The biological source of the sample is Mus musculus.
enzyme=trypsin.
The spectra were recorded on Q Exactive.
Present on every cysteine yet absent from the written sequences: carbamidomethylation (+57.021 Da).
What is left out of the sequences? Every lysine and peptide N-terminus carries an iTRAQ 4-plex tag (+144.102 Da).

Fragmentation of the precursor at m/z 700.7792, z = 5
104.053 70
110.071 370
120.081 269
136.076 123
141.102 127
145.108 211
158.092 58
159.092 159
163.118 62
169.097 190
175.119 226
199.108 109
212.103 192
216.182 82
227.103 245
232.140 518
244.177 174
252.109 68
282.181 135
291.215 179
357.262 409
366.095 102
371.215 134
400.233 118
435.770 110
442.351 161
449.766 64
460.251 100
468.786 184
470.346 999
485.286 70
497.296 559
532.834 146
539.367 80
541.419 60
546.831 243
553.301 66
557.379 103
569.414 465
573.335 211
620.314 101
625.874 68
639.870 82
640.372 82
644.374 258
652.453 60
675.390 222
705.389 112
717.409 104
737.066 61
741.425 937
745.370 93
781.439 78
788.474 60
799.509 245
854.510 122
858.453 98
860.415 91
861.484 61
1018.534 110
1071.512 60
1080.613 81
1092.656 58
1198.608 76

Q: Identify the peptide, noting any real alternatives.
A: VLLSLEHGVWAPNLHFHNPNPEIPALLDGR
ID confidence: 0.99

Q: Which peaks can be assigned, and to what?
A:
* 470.346 = b3
* 741.425 = y7
* 497.296 = b8²⁺
* 232.140 = y2
* 357.262 = b2
* 110.071 = imm H
* 120.081 = imm F
* 644.374 = y6
* 227.103 = internal-PE
* 799.509 = b6
* 546.831 = b9²⁺
* 175.119 = y1
* 675.390 = b11²⁺
* 145.108 = intact tag
* 573.335 = y5
* 212.103 = internal-PN
* 169.097 = internal-AP
* 468.786 = b7²⁺
* 244.177 = b1
* 442.351 = a3
* 159.092 = imm W
* 282.181 = internal-IPA
* 371.215 = y7²⁺
* 141.102 = internal-AP-CO
* 854.510 = y8
* 1018.534 = y18-H2O²⁺
* 199.108 = internal-PE-CO
* 557.379 = b4
* 460.251 = y4
* 216.182 = a1
* 640.372 = b10²⁺+i
* 639.870 = b10²⁺
* 1080.613 = y10
* 539.367 = b4-H2O
* 252.109 = internal-HN
* 737.066 = b18³⁺
* 652.453 = b5-H2O
* 158.092 = y1-NH3
* 1092.656 = b9

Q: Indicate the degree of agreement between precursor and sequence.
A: The m/z calculates to 700.7802, so the error is -1.4 ppm.

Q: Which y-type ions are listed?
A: y1, y2, y4, y5, y6, y7, y8 and y10.